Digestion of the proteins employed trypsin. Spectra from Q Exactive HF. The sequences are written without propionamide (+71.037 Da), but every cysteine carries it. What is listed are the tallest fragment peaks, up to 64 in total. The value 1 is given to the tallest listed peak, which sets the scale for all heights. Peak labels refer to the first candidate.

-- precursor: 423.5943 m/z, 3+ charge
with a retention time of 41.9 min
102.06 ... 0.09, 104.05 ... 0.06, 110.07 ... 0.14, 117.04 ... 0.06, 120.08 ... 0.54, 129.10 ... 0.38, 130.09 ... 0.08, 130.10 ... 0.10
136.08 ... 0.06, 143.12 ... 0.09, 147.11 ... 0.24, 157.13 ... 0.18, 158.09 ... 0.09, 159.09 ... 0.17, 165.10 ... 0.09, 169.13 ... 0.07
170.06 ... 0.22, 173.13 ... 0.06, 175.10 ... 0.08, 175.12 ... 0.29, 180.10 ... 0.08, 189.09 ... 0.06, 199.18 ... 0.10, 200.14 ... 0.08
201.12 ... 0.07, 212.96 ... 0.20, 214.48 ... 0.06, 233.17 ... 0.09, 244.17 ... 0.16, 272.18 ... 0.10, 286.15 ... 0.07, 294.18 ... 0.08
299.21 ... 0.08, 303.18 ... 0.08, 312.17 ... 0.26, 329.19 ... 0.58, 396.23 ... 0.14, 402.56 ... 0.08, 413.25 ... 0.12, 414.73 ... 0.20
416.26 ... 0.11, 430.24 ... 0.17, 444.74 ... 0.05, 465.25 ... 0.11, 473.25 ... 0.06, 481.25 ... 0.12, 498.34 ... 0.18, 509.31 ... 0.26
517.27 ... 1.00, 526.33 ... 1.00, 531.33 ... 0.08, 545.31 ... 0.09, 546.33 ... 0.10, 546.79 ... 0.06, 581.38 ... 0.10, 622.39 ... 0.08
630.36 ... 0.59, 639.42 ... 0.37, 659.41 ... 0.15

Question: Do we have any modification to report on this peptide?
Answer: No modification to report.

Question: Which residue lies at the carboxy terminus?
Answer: The residue is arginine (R).

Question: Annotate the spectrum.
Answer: y5 (517.27); b5 (526.33); y6 (630.36); y3 (329.19); b6 (639.42); y1 (175.12); y3-NH3 (312.17); b5-NH3 (509.31); a5 (498.34); y4 (430.24); b4-NH3 (396.23); b4 (413.25); y3(2+) (165.10); y1-NH3 (158.09); b3 (299.21); b6-NH3 (622.39); int. IS (201.12); int. ST (189.09); int. IS-CO (173.13)

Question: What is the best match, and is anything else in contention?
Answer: KGINILISTPGR [99%]

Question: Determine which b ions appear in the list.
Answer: b3, b4, b5 and b6.